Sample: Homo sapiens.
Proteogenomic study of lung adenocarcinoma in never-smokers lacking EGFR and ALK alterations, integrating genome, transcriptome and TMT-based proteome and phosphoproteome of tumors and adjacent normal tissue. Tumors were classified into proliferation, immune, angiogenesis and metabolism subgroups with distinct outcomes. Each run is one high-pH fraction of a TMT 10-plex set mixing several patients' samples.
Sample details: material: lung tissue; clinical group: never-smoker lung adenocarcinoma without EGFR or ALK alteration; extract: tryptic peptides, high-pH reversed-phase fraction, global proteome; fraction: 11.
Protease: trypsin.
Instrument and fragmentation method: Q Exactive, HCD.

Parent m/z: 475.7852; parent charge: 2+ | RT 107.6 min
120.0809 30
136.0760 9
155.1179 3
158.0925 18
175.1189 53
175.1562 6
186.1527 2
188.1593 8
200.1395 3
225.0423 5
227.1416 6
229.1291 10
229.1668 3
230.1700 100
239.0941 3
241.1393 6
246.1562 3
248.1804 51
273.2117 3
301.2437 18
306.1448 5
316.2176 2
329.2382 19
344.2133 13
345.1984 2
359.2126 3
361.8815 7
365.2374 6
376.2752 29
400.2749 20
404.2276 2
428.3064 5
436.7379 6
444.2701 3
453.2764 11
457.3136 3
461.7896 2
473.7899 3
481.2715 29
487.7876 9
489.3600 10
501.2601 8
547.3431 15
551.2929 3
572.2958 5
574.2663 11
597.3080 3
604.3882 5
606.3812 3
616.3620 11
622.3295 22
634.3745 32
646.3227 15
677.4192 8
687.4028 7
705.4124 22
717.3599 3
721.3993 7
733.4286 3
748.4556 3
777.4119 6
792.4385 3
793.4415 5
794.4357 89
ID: [TMT6plex]-VAFSAAR (0.99)
Modifications: a TMT 6/10/11-plex tag on the N-terminus
Elemental formula: C40[13C]4H72N11[15N]O11
Theoretical neutral mass: 949.5548 Da
Intensity explained: 49%
Backbone bonds with an ion: 6 of 6
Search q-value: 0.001
Organism: Homo sapiens
Precursor neutral mass: 949.556 Da
Residues the ladder does not order: none
Peak identities: 120.0809 [F immonium], 158.0925 [y1-NH3], 175.1189 [y1], 229.1291 [y2-NH3], 230.1700 [tag ion], 246.1562 [y2], 301.2437 [a1], 306.1448 [internal AFS], 329.2382 [b1], 400.2749 [b2], 404.2276 [y4], 547.3431 [b3], 551.2929 [y5], 606.3812 [a4], 616.3620 [b4-H2O], 622.3295 [y6], 634.3745 [b4], 677.4192 [a5], 687.4028 [b5-H2O], 705.4124 [b5]